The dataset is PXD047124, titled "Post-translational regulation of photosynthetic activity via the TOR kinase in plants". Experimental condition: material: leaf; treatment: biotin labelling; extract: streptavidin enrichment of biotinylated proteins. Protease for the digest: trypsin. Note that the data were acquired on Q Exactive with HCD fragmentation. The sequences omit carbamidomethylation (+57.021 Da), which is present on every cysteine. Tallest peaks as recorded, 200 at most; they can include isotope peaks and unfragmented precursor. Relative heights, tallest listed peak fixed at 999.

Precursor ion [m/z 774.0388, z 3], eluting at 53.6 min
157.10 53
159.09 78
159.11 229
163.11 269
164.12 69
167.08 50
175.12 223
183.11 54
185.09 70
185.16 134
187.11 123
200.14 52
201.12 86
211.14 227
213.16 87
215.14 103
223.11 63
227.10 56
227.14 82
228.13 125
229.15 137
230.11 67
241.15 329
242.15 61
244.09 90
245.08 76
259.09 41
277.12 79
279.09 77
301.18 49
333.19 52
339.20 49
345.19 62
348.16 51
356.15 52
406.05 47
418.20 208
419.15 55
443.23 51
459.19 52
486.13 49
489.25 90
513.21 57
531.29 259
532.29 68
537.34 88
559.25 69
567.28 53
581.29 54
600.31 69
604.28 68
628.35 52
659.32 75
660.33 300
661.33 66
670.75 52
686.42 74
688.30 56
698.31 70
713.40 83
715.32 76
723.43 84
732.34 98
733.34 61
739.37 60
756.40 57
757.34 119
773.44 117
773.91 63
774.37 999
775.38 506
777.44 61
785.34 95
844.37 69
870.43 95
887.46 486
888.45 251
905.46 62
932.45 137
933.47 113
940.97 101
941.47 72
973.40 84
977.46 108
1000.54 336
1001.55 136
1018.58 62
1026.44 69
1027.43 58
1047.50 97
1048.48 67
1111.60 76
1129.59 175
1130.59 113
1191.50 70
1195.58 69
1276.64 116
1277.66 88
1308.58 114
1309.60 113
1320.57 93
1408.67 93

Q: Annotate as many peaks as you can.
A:
m/z 175.12: y1 +R
m/z 418.20: y3 +NE
m/z 531.29: y4 +I
m/z 660.33: y5 +E
m/z 887.46: y7 +LN
m/z 1000.54: y8 +L
m/z 1129.59: y9 +E
m/z 1276.64: y10 +F
m/z 187.11: b2 +SV
m/z 559.25: b5 +DEQ
m/z 715.32: b7 +GV
m/z 844.37: b8 +E
m/z 973.40: b9 +E
m/z 1191.50: b11 +AF
m/z 1320.57: b12 +E
m/z 757.34: y6-17
m/z 870.43: y7-17
m/z 698.31: b7-17
m/z 1026.44: b10-18
m/z 159.11: a2
m/z 348.16: int EAF
m/z 532.29: y4 iso1
m/z 661.33: y5 iso1
m/z 1130.59: y9 iso1

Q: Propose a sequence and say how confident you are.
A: {"SVDEQGVEEAFELLNEINER": "99%"}